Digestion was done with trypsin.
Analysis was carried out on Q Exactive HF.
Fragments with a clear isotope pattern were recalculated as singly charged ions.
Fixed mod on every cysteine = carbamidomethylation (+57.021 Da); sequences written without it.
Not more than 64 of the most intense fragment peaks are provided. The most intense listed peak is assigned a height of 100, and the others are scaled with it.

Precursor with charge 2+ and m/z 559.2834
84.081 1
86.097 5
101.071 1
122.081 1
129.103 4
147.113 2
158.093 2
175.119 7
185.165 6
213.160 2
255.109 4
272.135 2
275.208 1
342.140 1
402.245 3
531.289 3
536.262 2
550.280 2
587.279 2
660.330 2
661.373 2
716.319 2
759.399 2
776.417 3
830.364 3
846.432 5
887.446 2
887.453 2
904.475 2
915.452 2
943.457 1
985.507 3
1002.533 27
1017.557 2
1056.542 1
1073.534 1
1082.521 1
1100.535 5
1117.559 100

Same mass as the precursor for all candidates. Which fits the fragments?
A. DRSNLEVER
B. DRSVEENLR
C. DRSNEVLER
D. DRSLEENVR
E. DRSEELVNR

DRSVEENLR, choice B.

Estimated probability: 99%
Fragment annotation: {"y1 +R": 175.119, "y3 +NL": 402.245, "y4 +E": 531.289, "y5 +E": 660.330, "y6 +V": 759.399, "y7 +S": 846.432, "y8 +R": 1002.533, "b2 +DR": 272.135, "b5 +SVE": 587.279, "b6 +E": 716.319, "b7 +N": 830.364, "b8 +L": 943.457, "y1-NH3": 158.093, "y8-NH3": 985.507, "b2-NH3": 255.109, "b3-NH3": 342.140, "a8": 915.452, "precursor-H2O^2+": 550.280, "precursor": 1117.559, "imm L/I": 86.097}